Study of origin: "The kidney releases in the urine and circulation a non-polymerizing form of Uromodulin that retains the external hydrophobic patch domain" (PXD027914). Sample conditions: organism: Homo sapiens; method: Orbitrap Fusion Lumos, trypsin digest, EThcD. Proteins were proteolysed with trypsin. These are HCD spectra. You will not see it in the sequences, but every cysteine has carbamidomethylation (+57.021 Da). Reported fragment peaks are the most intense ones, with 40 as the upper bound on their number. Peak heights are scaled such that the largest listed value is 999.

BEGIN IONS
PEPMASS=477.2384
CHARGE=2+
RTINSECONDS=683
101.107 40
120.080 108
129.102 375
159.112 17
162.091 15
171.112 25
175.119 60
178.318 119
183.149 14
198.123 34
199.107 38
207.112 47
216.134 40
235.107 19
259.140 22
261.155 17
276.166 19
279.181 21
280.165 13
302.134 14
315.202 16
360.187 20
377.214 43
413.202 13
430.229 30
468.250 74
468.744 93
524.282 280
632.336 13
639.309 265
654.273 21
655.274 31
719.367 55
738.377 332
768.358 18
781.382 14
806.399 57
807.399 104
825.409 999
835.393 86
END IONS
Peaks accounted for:
y2 +NK: 261.155
y6: 632.336
y7 +S: 719.367
y7++: 360.187
y8 +S: 806.399
b2 +FS: 235.107
y1-H2O: 129.102
a2: 207.112
K immonium: 101.107
F immonium: 120.080
Proposed peptide: FSSNGSLNK (prob. 0.90)
Mass error: +0.9 ppm
Matched intensity: 21%
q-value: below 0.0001
Neutral mass: 952.462 Da
Probably co-isolated: KSVDFTTR/2 at m/z 477.26, with y1 175.119, b2 216.134, y2 276.166, b3 315.202, y3 377.214, b4 430.229, y4 524.282, y5 639.309, y6 738.377, y7 825.409